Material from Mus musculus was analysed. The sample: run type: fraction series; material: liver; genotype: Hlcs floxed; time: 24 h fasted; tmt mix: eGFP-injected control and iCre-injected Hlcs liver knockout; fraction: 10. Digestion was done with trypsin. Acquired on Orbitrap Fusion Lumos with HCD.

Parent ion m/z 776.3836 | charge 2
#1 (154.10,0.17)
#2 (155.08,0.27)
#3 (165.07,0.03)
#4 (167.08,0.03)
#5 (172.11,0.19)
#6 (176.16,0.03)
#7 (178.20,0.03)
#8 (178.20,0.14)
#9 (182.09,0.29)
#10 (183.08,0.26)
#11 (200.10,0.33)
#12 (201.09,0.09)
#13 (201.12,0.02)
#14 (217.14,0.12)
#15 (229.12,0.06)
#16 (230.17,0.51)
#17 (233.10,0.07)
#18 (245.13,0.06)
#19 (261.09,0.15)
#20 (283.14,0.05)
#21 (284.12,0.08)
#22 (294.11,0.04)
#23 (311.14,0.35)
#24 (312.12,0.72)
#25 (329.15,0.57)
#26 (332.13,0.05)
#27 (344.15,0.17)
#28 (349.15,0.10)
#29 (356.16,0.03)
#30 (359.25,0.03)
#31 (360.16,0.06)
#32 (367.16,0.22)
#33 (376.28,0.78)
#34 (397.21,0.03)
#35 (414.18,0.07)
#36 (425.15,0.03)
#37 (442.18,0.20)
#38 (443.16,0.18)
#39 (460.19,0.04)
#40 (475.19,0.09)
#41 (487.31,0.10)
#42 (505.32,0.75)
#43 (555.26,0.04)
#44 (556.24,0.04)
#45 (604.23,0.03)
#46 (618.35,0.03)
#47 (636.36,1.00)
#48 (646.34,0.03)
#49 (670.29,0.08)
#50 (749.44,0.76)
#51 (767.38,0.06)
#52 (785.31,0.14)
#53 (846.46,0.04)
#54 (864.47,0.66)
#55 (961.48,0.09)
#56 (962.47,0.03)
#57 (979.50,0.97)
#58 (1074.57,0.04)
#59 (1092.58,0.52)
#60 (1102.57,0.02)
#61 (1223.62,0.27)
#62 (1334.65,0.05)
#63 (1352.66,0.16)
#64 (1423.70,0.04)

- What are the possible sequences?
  {"QAEMLDDLMEK[TMT6plex]": 0.99}

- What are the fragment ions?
  172.11: a2, 182.09: b2-H2O, 183.08: b2-NH3, 200.10: b2, 201.09: internal AE, 201.12: internal LD-CO, 217.14: internal ML-CO, 229.12: internal LD, 230.17: tag ion, 233.10: internal EM-CO, 245.13: internal ML, 261.09: internal EM, 311.14: b3-H2O, 312.12: b3-NH3, 329.15: b3, 332.13: internal AEM, 344.15: internal LDD, 359.25: y1-NH3, 360.16: internal MLD, 376.28: y1, 442.18: b4-H2O, 443.16: b4-NH3, 460.19: b4, 475.19: internal MLDD, 487.31: y2-H2O, 505.32: y2, 555.26: b5-H2O, 556.24: b5-NH3, 618.35: y3-H2O, 636.36: y3, 670.29: b6-H2O, 749.44: y4, 767.38: precursor-H2O++, 785.31: b7-H2O, 846.46: y5-H2O, 864.47: y5, 961.48: y6-H2O, 962.47: y6-NH3, 979.50: y6, 1074.57: y7-H2O, 1092.58: y7, 1223.62: y8, 1334.65: y9-H2O, 1352.66: y9, 1423.70: y10

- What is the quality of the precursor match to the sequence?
  The computed m/z is 776.3834; the error is therefore +0.2 ppm.